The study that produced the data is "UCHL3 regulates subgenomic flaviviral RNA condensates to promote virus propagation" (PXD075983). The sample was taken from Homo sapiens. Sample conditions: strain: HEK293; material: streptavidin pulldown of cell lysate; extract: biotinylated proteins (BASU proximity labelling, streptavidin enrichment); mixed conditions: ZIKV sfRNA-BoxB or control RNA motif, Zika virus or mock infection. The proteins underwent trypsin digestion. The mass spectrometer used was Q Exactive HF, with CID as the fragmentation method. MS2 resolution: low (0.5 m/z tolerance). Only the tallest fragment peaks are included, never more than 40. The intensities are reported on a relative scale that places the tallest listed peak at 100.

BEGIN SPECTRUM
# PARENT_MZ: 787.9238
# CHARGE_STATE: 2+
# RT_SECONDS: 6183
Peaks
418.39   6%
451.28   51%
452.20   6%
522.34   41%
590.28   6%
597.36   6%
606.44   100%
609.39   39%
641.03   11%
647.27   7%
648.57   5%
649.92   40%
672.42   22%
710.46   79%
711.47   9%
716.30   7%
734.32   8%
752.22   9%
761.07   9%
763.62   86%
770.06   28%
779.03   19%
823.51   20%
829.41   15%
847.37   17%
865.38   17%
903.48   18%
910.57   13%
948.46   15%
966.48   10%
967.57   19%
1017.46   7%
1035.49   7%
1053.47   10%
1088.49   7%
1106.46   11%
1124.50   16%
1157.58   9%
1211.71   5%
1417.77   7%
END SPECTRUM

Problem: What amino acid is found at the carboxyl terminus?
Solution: K (lysine).

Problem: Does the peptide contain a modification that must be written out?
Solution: Yes - a TMTpro tag on K12.

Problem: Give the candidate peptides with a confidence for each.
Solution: EFSPFGSITSAK(tmtpro)
ID confidence: 99%

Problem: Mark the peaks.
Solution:
451.28  y1
522.34  y2
609.39  y3
710.46  y4
823.51  y5
910.57  y6
967.57  y7
1211.71  y9
606.44  y9(2+)
649.92  y10(2+)
752.22  b7
865.38  b8
966.48  b9
1053.47  b10
1124.50  b11
597.36  y9-H2O(2+)
641.03  y10-H2O(2+)
590.28  b5-H2O
647.27  b6-H2O
734.32  b7-H2O
847.37  b8-H2O
948.46  b9-H2O
1035.49  b10-H2O
1106.46  b11-H2O
779.03  prec-H2O(2+)
452.20  y1 M+1
711.47  y4 M+1

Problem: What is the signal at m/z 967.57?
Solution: Ion y7 is the peak at m/z 967.57: the last 7 residues (GSITSAK), charge 1+.

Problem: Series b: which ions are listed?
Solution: b7, b8, b9, b10 and b11.

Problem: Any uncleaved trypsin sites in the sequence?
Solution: No.

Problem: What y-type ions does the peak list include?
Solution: y1, y2, y3, y4, y5, y6, y7, y9 and y10.